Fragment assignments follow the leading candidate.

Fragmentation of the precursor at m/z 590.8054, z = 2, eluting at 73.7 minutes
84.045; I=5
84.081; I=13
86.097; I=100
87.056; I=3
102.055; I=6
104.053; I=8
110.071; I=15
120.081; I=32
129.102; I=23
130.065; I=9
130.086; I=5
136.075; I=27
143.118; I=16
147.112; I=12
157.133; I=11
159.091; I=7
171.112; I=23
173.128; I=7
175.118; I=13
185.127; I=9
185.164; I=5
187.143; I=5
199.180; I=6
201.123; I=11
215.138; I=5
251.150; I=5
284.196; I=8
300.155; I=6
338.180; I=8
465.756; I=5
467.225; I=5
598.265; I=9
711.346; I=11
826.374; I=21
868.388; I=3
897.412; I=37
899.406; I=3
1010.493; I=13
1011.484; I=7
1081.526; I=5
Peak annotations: E-18 immonium (84.045) | L/I immonium (86.097) | E immonium (102.055) | M immonium (104.053) | Y immonium (136.075) | a2 (143.118) | internal-AI-28 (157.133) | b2 (171.112) | y1 (175.118) | internal-AI (185.127) | b3 (284.196) | internal-IAD (300.155) | y2 (338.180) | y3 (467.225) | y4 (598.265) | y5 (711.346) | y6 (826.374) | y7 (897.412) | y8 (1010.493) | y9 (1081.526)
Ranking:
* VAIADLMEYR 99%
Error: +0.4 ppm | Bonds covered: 9 of 9 | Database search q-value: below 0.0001 | Measured neutral mass: 1179.596 Da

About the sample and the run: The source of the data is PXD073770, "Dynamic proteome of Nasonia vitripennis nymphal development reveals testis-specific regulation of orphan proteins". The sample under study is from Nasonia vitripennis. The digest was prepared with trypsin. The instrument used was Q Exactive HF.